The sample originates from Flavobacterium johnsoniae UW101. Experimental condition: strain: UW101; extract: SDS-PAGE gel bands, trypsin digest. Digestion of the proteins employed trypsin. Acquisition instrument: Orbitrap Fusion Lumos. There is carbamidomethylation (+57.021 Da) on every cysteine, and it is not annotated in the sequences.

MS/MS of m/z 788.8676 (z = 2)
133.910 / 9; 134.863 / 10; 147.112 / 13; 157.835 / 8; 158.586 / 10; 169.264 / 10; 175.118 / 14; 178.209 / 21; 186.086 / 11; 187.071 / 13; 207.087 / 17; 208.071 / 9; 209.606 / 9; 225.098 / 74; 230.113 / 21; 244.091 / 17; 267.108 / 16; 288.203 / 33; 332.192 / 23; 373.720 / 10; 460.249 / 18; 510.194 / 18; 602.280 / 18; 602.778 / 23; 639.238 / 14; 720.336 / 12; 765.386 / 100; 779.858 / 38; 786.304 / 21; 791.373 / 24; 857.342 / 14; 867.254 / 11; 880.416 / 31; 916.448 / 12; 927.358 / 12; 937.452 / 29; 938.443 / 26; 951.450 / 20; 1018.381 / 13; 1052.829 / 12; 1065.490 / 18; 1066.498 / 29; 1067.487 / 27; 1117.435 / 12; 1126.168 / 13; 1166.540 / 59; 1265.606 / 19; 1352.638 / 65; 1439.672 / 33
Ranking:
- HSSVTNAN(deam)GQYEIR: 99%
Precursor mass error: -4.5 ppm
Matched intensity: 53%
Backbone bonds with an ion: 10 of 13
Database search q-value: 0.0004
Taxon: Flavobacterium johnsoniae
Neutral mass: 1575.721 Da
Assigned peaks: {"y1": 175.118, "internal NA": 186.086, "internal AN(deam)": 187.071, "b2-H2O": 207.087, "b2": 225.098, "internal AN(deam)G": 244.091, "y2": 288.203, "y13 2+": 720.336, "y6": 765.386, "p-H2O 2+": 779.858, "y7": 880.416, "y8": 951.450, "y9": 1065.490, "y10": 1166.540, "y11": 1265.606, "y12": 1352.638, "y13": 1439.672}